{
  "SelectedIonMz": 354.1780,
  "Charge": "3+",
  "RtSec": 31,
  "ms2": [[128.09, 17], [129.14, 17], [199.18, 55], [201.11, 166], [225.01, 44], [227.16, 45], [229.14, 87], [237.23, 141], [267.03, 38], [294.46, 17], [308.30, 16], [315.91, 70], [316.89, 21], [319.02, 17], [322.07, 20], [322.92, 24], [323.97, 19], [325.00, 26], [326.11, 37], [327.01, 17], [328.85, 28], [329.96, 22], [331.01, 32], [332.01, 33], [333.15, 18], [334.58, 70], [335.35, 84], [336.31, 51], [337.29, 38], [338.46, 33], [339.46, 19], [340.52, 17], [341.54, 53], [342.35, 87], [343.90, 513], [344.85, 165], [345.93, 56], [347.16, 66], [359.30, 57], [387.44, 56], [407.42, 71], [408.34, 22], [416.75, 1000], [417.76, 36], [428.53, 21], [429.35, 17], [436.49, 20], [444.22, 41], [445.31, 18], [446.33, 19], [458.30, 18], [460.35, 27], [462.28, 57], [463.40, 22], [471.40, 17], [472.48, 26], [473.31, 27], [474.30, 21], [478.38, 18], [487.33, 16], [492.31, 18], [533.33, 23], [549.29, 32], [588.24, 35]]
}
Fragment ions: y7²⁺ = 416.75, b2 = 229.14, b3 = 343.90, a2 = 201.11, y4²⁺ or b4²⁺ = 237.23, b6-H2O²⁺ or y3-H2O = 342.35
ID: DLDEDIRGK, probability 99%
Modified residues: none | Molecular formula: C43H73N13O18 | Theoretical neutral mass: 1059.5197 Da | Mass error: -7.0 ppm | Intensity explained: 50% | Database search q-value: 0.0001 | Observed mass: 1059.512 Da

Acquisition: For digestion, trypsin was used. Measurements were performed with LTQ Orbitrap Velos as the instrument. Low-resolution MS/MS; allow 0.5 m/z on fragment masses.